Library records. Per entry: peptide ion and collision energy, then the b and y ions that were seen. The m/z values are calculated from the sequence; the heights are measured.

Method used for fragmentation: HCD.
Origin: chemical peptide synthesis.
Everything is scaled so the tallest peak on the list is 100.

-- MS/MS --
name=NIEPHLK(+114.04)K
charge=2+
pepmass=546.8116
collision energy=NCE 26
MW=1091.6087
      m/z intensité attribution
=============================
  147.113         9        y1
  228.134        60        b2
  357.177        30        b3
  368.727        13      y5++
  389.251         6        y2
  433.248        10      y6++
  489.790        11      y7++
  502.335         6        y3
  639.394         7        y4
  736.446       100        y5
  865.489        51        y6

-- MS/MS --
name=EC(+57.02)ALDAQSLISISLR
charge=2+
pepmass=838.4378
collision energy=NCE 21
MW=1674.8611
      m/z intensité attribution
=============================
  175.119         9        y1
  288.203         7        y2
  290.081        20        b2
  361.118        31        b3
  375.235        82        y3
  474.202        18        b4
  488.319        14        y4
  575.351       100        y5
  589.229        15        b5
  658.383         3     y12++
  660.266        16        b6
  688.435        41        y6
  693.901         3     y13++
  773.917         2     y14++
  788.324        15        b7
  801.519        23        y7
  875.356         8        b8
  888.551        59        y8
  988.440        13        b9
 1016.610        49        y9
 1087.647        43       y10
 1101.525        27       b10
 1188.557         4       b11
 1202.674        62       y11
 1301.641         9       b12
 1315.758        24       y12
 1386.795        19       y13

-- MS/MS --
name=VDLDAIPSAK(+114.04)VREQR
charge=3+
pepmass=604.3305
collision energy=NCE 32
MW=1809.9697
      m/z intensité attribution
=============================
  175.119         4        y1
  215.103        11        b2
  303.178         9        y2
  328.187         2        b3
  443.214         2        b4
  500.786         1      y7++
  514.251         4        b5
  544.302         2      y8++
  592.828       100      y9++
  649.370        18     y10++
  684.889        37     y11++
  742.402        36     y12++
  798.944        24     y13++
  856.458        18     y14++
 1000.565         1        y7
 1184.649         2        y9

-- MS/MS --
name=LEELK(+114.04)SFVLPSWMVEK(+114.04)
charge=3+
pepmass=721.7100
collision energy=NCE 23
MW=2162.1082
      m/z intensité attribution
=============================
  243.134        16        b2
  261.156        17        y1
  372.177        11        b3
  390.198        11        y2
  481.253         3      b7++
  485.261         6        b4
  489.267         8        y3
  495.739        50      y7++
  530.787        17      b8++
  552.281        14      y8++
  587.329        20      b9++
  620.307         7        y4
  679.372         4     b11++
  727.398         8        b5
  806.387         4        y5
  887.466         4     b14++
  951.987        10     b15++
  960.998        13     y14++
  961.499        24        b7
  990.471       100        y7
 1060.567        36        b8
 1103.555        15        y8
 1173.651        29        b9

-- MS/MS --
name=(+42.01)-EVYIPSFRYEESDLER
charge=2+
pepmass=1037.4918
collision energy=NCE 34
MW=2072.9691
      m/z intensité attribution
=============================
  175.119        64        y1
  271.129       100        b2
  304.162         5        y2
  417.246        90        y3
  434.192        58        b3
  532.273         2        y4
  547.276         5        b4
  598.781         2      y9++
  619.305        19        y5
  663.822         2     b10++
  672.315         3     y10++
  748.347        11        y6
  764.357        18     y12++
  820.899         6     y13++
  877.390         2        y7
  878.429         2        b7
  902.431         2     y14++
  951.965        34     y15++
 1034.531         3        b8
 1040.453        10        y8
 1326.636         9       b10
 1455.679         9       b11
 1527.707         4       y12
 1657.738        15       b13

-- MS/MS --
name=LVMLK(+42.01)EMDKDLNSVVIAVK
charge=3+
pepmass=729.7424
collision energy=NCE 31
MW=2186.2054
      m/z intensité attribution
=============================
  147.113        18        y1
  213.160        53        b2
  246.181        15        y2
  317.218        22        y3
  344.200        14        b3
  430.302        14        y4
  529.371        15        y5
  593.364         4     y11++
  623.315         4     b10++
  715.471        17        y7
  716.397         6     y13++
  780.919        24     y14++
  829.514        19        y8
  865.971        51     y15++
  922.514        40     y16++
  988.034       100     y17++
 1037.568         6     y18++
 1185.720         5       y11
 1245.622        12       b10

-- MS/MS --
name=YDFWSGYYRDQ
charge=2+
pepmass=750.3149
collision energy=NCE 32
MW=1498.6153
      m/z intensité attribution
=============================
  147.076         3        y1
  262.103         2        y2
  279.098        42        b2
  401.180         2      y6++
  418.204         6        y3
  426.166        13        b3
  581.268        15        y4
  612.245         4        b4
  699.277         2        b5
  744.331         9        y5
  801.353        41        y6
  888.385       100        y7
 1074.464        33        y8
 1221.532         8        y9
 1336.559         3       y10

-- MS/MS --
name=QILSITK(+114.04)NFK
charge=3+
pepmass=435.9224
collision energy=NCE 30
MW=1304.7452
      m/z intensité attribution
=============================
  147.113        22        y1
  242.150        14        b2
  294.181        19        y2
  325.685         3      y4++
  355.234         6        b3
  376.208        19      y5++
  408.224        47        y3
  432.751        10      y6++
  442.266         9        b4
  476.267         9      y7++
  532.809         4      y8++
  555.350         2        b5
  650.362        51        y4
  751.410       100        y5
  864.494        15        y6
  951.526        24        y7

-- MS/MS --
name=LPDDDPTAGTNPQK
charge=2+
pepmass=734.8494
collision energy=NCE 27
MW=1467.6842
      m/z intensité attribution
=============================
  147.113         4        y1
  211.144         6        b2
  275.171         1        y2
  326.171         5        b3
  372.224        18        y3
  441.198         9        b4
  457.241         3      y9++
  486.267         4        y4
  556.225        40        b5
  587.315         3        y5
  644.336        14        y6
  653.278         1        b6
  678.307       100     y13++
  715.373         8        y7
  754.325         3        b7
  816.421         5        y8
  825.362         4        b8
  882.384         2        b9
  913.474        67        y9
  983.432         2       b10
 1028.501        11       y10
 1097.475         9       b11
 1143.528         7       y11
 1258.555        15       y12
 1322.586         1       b13
 1355.607         3       y13

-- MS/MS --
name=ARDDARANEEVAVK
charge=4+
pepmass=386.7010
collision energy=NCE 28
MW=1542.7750
      m/z intensité attribution
=============================
  147.113        65        y1
  159.113         2      y3++
  208.647         4      y4++
  228.146         6        b2
  246.181        25        y2
  317.218        54        y3
  343.172        43        b3
  376.839         1    b10+++
  378.691         6      b7++
  416.287        37        y4
  435.712        63      b8++
  458.199        36        b4
  500.234       100      b9++
  545.329         2        y5
  564.755        87     b10++
  614.289         2     b11++

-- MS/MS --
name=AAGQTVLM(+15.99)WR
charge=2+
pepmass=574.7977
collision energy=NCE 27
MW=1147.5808
      m/z intensité attribution
=============================
  143.081        27        b2
  175.119        15        y1
  200.103         8        b3
  328.162        18        b4
  361.198        23        y2
  429.209         8        b5
  475.250         4      y7++
  503.761         4      y8++
  508.234        26        y3
  528.278         6        b6
  539.279         4      y9++
  621.318        85        y4
  720.386        60        y5
  788.397         2        b8
  821.434       100        y6
  949.492         5        y7
 1006.514        28        y8

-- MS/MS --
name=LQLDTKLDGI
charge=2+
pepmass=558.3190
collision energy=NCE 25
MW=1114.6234
      m/z intensité attribution
=============================
  132.102        17        y1
  189.123        11        y2
  242.150        75        b2
  355.234        11        b3
  464.261         6      b8++
  470.261         6        b4
  492.772        25      b9++
  501.777        11      y9++
  545.329         3        y5
  646.377         8        y6
  761.404        28        y7
  874.488       100        y8
  927.515         8        b8
  984.536         8        b9
 1002.547         6        y9

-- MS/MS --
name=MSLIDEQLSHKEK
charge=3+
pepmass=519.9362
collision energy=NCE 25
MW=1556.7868
      m/z intensité attribution
=============================
  147.113         2        y1
  219.080        17        b2
  276.155         2        y2
  332.164         4        b3
  404.250         1        y3
  499.767         5      y8++
  541.309         1        y4
  557.280        22      y9++
  613.822        37     y10++
  628.341         4        y5
  670.364        60     y11++
  713.880       100     y12++
  741.425         2        y6
 1113.553         2        y9

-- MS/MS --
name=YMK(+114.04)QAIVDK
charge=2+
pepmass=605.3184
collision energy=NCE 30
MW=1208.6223
      m/z intensité attribution
=============================
  147.113        29        y1
  262.140        65        y2
  295.111        15        b2
  361.208        50        y3
  368.676         1      b5++
  425.218         3      b6++
  458.267        39      y7++
  474.292        22        y4
  523.787        55      y8++
  537.249        36        b3
  545.329        38        y5
  665.308         6        b4
  673.388        56        y6
  736.345        13        b5
  849.429        18        b6
  915.526       100        y7
  948.497        11        b7
 1046.566        22        y8
 1063.524         3        b8